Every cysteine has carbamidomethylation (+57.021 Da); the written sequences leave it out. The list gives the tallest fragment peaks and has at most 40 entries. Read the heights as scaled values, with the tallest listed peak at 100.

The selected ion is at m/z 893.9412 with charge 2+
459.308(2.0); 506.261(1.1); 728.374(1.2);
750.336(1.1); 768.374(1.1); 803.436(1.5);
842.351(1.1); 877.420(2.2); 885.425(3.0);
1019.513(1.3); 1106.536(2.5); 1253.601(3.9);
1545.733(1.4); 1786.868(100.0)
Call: LQEYFSSENETGKVR, probability 90%
Chemical formula: C77H119N21O28
Calculated mass: 1785.8533 Da
Matched intensity: 95%
Bond coverage: 6 of 14
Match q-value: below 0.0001
Measured neutral mass: 1785.868 Da
Residues whose order the peaks leave open: L1-Q2, E3-Y4, S7-E8, N9-T11, G12-R15
Assigned peaks: precursor 1786.868, y11 1253.601, precursor-NH3++ 885.425, y10 1106.536, y4 459.308, y7 803.436, y13 1545.733, y9 1019.513, b6-H2O 750.336

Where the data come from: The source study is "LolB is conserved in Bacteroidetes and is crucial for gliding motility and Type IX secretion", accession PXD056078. The sample is from Flavobacterium johnsoniae. Protein cleavage by trypsin. Note that the instrument was timsTOF Pro.